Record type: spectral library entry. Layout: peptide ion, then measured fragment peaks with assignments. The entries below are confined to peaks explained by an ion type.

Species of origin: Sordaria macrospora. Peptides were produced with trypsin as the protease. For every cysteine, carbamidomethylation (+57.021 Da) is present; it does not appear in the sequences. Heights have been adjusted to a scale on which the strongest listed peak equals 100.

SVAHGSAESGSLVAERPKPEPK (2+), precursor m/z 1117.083
Masse 181.1079 Int. 9 = internal AH-CO
Masse 209.1030 Int. 4 = internal AH
Masse 244.1654 Int. 21 = y2
Masse 367.2092 Int. 23 = a4
Masse 395.2044 Int. 39 = b4
Masse 452.2288 Int. 15 = b5
Masse 470.2613 Int. 25 = y4
Masse 521.2483 Int. 4 = b6-H2O
Masse 539.2560 Int. 19 = b6
Masse 592.2838 Int. 8 = b7-H2O
Masse 610.2935 Int. 7 = b7
Masse 695.4100 Int. 8 = y6
Masse 739.3418 Int. 32 = b8
Masse 826.3618 Int. 21 = b9
Masse 851.5084 Int. 33 = y7
Masse 980.5583 Int. 4 = y8
Masse 988.5120 Int. 10 = y19^2
Masse 1015.5215 Int. 6 = y20-NH3^2
Masse 1051.5962 Int. 42 = y9
Masse 1065.4890 Int. 7 = b12-H2O
Masse 1083.5076 Int. 6 = b12
Masse 1108.5740 Int. 73 = parent-NH3^2
Masse 1150.6580 Int. 14 = y10
Masse 1182.5643 Int. 16 = b13
Masse 1263.7289 Int. 5 = y11
Masse 1407.8003 Int. 9 = y13
Masse 1494.8241 Int. 39 = y14
Masse 1623.8749 Int. 7 = y15
Masse 1764.8860 Int. 39 = y17-NH3
Masse 1838.9684 Int. 100 = y18
Probability: 99%

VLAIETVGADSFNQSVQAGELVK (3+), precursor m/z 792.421
Masse 173.1261 Int. 4 = internal TV-CO
Masse 185.1287 Int. 10 = internal LA
Masse 185.1647 Int. 45 = a2
Masse 201.1234 Int. 7 = internal TV
Masse 213.1592 Int. 57 = b2
Masse 243.1081 Int. 9 = internal NQ
Masse 243.1338 Int. 6 = internal IE
Masse 246.1803 Int. 14 = y2
Masse 258.1070 Int. 4 = internal AGE
Masse 262.1183 Int. 4 = internal FN
Masse 284.1964 Int. 60 = b3
Masse 300.1548 Int. 5 = internal GEL
Masse 314.1701 Int. 7 = internal AIE
Masse 349.1491 Int. 6 = internal SFN
Masse 359.2650 Int. 14 = y3
Masse 369.2855 Int. 12 = a4
Masse 371.1902 Int. 6 = internal AGEL
Masse 397.2800 Int. 14 = b4
Masse 413.2384 Int. 6 = y8-H2O^2
Masse 427.2547 Int. 7 = internal LAIE
Masse 488.3031 Int. 4 = y4
Masse 526.3210 Int. 5 = b5
Masse 545.3290 Int. 38 = y5
Masse 609.3625 Int. 20 = b6-H2O
Masse 616.3654 Int. 49 = y6
Masse 627.3682 Int. 11 = b6
Masse 708.4313 Int. 20 = b7-H2O
Masse 726.4294 Int. 12 = b7
Masse 727.3999 Int. 41 = y7-NH3
Masse 744.4255 Int. 54 = y7
Masse 843.4912 Int. 53 = y8
Masse 930.5232 Int. 100 = y9
Masse 1038.5345 Int. 4 = b11-H2O
Masse 1041.5459 Int. 17 = y10-NH3
Masse 1058.5865 Int. 26 = y10
Masse 1155.5928 Int. 14 = y11-NH3
Masse 1172.6190 Int. 29 = y11
Masse 1319.6748 Int. 3 = y12
Masse 1406.7151 Int. 4 = y13
Probability: 99%